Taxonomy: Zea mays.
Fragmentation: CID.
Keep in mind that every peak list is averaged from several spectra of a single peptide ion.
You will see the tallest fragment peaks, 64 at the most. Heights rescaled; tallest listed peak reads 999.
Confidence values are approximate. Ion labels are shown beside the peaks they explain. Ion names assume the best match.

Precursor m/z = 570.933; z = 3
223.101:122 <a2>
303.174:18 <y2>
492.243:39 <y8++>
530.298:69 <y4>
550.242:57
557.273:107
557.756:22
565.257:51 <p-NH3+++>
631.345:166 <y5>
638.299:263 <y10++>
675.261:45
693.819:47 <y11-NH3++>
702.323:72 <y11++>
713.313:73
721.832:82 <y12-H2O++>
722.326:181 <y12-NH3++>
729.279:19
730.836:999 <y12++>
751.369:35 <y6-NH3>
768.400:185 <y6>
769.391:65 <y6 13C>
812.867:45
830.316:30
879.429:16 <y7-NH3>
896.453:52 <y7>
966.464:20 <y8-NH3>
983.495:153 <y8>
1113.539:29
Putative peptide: SYGQYESQHTNIQR - secure, 99%
Modified residues: none | Calculated monoisotopic mass: 1709.7758 Da | Intensity explained: 86% | Cleavages seen: 9 of 13